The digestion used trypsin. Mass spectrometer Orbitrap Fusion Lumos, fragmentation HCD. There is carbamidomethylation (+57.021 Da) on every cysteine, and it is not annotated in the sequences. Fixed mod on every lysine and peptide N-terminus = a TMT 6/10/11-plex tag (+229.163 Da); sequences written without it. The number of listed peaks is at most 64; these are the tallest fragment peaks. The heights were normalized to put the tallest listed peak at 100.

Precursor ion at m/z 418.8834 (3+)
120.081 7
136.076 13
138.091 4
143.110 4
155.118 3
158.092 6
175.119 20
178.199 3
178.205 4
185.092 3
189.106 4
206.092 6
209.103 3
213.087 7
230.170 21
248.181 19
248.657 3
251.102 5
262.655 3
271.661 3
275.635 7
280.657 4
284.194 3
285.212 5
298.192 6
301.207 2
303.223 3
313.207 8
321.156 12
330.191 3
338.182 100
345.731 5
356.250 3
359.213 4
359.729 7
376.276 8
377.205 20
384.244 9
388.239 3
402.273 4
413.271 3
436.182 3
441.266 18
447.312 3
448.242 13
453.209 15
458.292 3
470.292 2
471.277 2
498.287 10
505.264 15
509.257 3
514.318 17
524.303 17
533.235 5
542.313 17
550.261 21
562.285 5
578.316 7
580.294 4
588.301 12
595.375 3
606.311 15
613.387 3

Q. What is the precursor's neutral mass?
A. 1253.628 Da. Working: subtract the proton mass 1.00728 from the m/z, then multiply by 3.

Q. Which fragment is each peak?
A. 175.12: y(1) +R, 338.18: y(2) +Y, 453.21: y(3) +D, 550.26: y(4) +P, 275.64: y(4)(2+), 377.21: b(1) +M(ox), 448.24: b(2) +A, 505.26: b(3) +G, 606.31: b(4) +T, 158.09: y(1)-NH3, 321.16: y(2)-NH3, 436.18: y(3)-NH3, 533.24: y(4)-NH3, 384.24: b(2)-CH4SO, 441.27: b(3)-CH4SO, 542.31: b(4)-CH4SO, 588.30: b(4)-H2O, 578.32: a(4), 185.09: internal PD-CO, 213.09: internal PD, 136.08: imm Y, 230.17: tag ion

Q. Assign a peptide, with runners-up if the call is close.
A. M(ox)AGTVPDYR
Match probability: 99%
Other possibilities: nothing close

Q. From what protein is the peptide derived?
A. Glycine N-acyltransferase-like protein (Gm4952, Q5FW57), residues 230 to 238.

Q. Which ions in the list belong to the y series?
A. y1, y2, y3 and y4.

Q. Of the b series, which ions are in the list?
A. b1, b2, b3 and b4.